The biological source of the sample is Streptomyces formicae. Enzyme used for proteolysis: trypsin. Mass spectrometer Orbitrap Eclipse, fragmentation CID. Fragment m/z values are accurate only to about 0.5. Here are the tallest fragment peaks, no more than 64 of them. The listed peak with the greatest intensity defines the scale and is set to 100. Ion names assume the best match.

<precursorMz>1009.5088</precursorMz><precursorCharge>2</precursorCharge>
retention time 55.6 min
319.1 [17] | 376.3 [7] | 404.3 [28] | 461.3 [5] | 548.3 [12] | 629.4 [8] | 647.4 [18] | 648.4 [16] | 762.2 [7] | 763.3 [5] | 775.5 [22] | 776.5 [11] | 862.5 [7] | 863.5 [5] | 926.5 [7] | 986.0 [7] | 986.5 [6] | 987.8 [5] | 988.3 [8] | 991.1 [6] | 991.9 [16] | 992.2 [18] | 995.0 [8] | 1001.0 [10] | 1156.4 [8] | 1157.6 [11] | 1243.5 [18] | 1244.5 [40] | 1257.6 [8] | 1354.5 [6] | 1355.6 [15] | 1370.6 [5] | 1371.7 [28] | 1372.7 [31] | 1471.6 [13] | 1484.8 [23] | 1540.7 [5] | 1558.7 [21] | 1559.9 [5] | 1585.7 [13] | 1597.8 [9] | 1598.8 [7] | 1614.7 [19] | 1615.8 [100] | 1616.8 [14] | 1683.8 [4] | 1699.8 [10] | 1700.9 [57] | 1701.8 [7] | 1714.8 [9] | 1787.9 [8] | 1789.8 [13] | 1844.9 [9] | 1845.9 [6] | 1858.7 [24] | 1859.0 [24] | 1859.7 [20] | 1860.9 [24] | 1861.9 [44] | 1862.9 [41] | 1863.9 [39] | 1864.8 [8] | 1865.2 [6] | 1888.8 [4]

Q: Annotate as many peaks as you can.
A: 319.1 y3; 762.2 y7; 1156.4 y11; 1243.5 y12; 1371.7 y13; 1614.7 y16; 404.3 b1; 461.3 b2; 548.3 b3; 647.4 b4; 775.5 b5; 862.5 b6; 1370.6 b11; 1699.8 b14; 1354.5 y13-NH3; 1540.7 y15-NH3; 1597.8 y16-NH3; 629.4 b4-H2O; 376.3 a1; 776.5 b5 isotope; 863.5 b6 isotope; 1598.8 y16-NH3 isotope

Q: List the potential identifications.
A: (tmtpro)-VGSVQSGSSYNLTDSGR
Probability: 99%

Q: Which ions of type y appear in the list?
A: y3, y7, y11, y12, y13 and y16.

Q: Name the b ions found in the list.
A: b1, b2, b3, b4, b5, b6, b11 and b14.

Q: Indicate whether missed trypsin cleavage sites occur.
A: Zero missed sites.

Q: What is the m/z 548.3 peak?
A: Ion: b3. m/z: 548.3. Corresponds to the first 3 residues (VGS), charge 1+.